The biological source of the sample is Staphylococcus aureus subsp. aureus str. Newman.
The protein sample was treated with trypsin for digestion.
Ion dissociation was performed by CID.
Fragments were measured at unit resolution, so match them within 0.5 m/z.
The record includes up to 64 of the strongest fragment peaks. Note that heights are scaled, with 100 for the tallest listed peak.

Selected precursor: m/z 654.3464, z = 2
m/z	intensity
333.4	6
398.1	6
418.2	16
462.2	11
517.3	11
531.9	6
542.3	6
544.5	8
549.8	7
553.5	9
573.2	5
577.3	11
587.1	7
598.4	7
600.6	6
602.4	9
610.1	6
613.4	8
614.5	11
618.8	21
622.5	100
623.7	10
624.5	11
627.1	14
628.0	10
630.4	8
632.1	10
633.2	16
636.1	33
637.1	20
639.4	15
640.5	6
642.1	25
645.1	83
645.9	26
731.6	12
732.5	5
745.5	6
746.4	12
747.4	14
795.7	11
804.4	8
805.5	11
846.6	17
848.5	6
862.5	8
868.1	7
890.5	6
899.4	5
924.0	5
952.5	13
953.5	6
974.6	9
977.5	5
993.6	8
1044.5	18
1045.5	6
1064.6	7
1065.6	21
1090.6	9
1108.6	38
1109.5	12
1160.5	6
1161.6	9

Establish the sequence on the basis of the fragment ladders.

Precursor: m/z 654.3464; charge: 2+; neutral mass: 1306.678 Da.

y series, C-terminal residue first, counted from water plus a proton (19.018):
y? 418.2: +399.2 = a gap (residues unknown)
y? 517.3: +99.1 = V
y? 630.4: +113.1 = L/I
y? 731.6: +101.2 = T
y? 846.6: +115.0 = D
y? 993.6: +147.0 = a gap consistent with F, or M(+15.99)
y? 1108.6: +115.0 = D
Last y ion to whole peptide (MH+): 199.1 = a gap consistent with A + K/Q

b ladder as read from the N-terminus, with a proton (1.007) as the base:
b? 462.2: +461.2 = a gap (residues unknown)
b? 577.3: +115.1 = D
b? 890.5: +313.2 = a gap (residues unknown)
b? 977.5: +87.0 = S
b? 1090.6: +113.1 = L/I
b? 1161.6: +71.0 = A
The last b ion falls 128.1 short of MH+ minus water, which corresponds to K/Q

Partial sequence: <gap 199.1>D<gap 147.0>DTLVSLA(K/Q). L is written for L/I.

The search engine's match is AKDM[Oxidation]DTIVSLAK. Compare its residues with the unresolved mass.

AK accounts for the 199.1 gap (calc. 199.132).
M[Oxidation] accounts for the 147.0 gap (calc. 147.035).
The peptide's calculated mass is 1306.680 Da.

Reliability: 99%
Annotated peaks: precursor-H2O++ = 645.1 | y10 = 1108.6 | y11++ = 618.8 | y8 = 846.6 | y4 = 418.2 | y7 = 731.6 | y10 iso1 = 1109.5 | y5 = 517.3 | b4 = 462.2 | b5 = 577.3 | b10 = 1090.6 | b11 = 1161.6 | y9 = 993.6 | y6-NH3 = 613.4 | a8 = 862.5 | y6 = 630.4 | b8 = 890.5 | b9 = 977.5 | y7 iso1 = 732.5